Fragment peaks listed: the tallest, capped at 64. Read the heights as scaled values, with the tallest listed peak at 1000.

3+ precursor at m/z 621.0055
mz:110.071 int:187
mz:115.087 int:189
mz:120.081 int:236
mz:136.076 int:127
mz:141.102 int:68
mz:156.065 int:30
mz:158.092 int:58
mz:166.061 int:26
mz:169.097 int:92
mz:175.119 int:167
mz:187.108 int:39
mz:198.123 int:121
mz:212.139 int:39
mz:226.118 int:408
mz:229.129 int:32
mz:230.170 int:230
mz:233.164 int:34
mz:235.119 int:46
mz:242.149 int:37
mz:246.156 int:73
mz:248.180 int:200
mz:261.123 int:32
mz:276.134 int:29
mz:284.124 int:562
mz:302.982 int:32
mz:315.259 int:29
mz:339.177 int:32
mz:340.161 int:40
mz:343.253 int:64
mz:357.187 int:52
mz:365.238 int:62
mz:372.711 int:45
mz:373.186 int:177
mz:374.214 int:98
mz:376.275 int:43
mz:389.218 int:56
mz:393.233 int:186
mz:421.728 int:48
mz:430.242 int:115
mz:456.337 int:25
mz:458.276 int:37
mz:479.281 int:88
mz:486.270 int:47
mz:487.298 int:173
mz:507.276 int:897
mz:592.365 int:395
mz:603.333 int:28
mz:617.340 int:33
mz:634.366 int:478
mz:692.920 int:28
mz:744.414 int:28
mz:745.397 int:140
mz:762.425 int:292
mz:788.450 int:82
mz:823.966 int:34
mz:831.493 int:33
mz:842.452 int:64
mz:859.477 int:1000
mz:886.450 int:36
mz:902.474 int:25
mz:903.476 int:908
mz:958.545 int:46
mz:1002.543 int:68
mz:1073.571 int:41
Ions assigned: y1 +R 175.119, y2 +A 246.156, y3 +Q 374.214, y4 +L 487.298, y5 +F 634.366, y6 +Q 762.425, y7 +P 859.477, y7²⁺ 430.242, y8 +V 958.545, y9 +D 1073.571, b1 +(tmt)-Y 393.233, b2 +N 507.276, b5 +LPA 788.450, b6 +D 903.476, b7 +V 1002.543, y1-NH3 158.092, y2-NH3 229.129, y3-NH3 357.187, y5-NH3 617.340, y6-NH3 745.397, y7-NH3 842.452, y7-NH3²⁺ 421.728, b3-NH3 603.333, b6-NH3 886.450, a1 365.238, a2 479.281, a3 592.365, int. PA-CO 141.102, int. PA 169.097, int. PQ-CO 198.123, int. PQ 226.118, int. LQ 242.149, int. QF 276.134, int. PAD 284.124, int. PQF 373.186, int. QFL 389.218, int. PQFL 486.270, immonium F 120.081, immonium Y 136.076, intact tag 230.170
Proposed peptide: (tmt)-YNLPADVPQFLQAR
Confidence: very high, 99%
Error: -8.1 ppm | Explained intensity: 86% | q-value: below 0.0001 | Protein match: Nebulin (NEB, F6U1P4) | Protein positions: 1024-1037 | Organism: Equus caballus | Observed mass: 1859.995 Da

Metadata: Organism(s): Equus caballus. The sample: strain: Warmblood; material: gluteus medius muscle; mixed groups: myofibrillar myopathy and control horses in one TMT10 set; extract: RIPA buffer protein extract, tryptic peptides. Protein digestion was performed with trypsin. Analysis was carried out on Q Exactive HF.